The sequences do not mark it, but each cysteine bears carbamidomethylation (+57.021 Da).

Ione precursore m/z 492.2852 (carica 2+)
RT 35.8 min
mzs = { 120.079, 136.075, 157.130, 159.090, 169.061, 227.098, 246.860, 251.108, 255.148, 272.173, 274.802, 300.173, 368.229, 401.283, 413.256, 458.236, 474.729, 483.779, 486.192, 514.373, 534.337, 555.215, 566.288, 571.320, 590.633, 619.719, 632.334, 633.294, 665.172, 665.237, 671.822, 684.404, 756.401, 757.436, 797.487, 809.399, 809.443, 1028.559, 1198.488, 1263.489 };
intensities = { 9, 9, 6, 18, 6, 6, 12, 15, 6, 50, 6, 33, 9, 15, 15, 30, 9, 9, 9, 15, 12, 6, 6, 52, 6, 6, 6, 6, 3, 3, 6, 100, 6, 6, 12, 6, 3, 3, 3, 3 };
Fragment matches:
mz,ion
458.236,y4
571.320,y5 +I
684.404,y6 +I
797.487,y7 +L
300.173,b2 +WL
413.256,b3 +I
272.173,a2
483.779,precursor-NH3++
159.090,immonium W
Interpretation: WLIIGPER (fairly confident, 90%); alternatively WLIIGEPR (doubtful, 10%)
Modified residues: none | Precursor error: -4.2 ppm | Bond coverage: 4 of 7 | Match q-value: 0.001 | Source protein: F-box protein (CEY00_Acc23929, A0A2R6Q0C4) | Protein's organism: Actinidia chinensis | Observed mass: 982.556 Da | Residues whose order the peaks leave open: G5-R8

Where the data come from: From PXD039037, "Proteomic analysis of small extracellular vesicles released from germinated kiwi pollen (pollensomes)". Sample: Actinidia chinensis. Conditions of this sample: material: extracellular vesicles from pollen; treatment: germinated pollen; medium: germination medium (10% sucrose, boric acid, calcium nitrate). Cleavage enzyme: trypsin. Source instrument: TripleTOF 6600.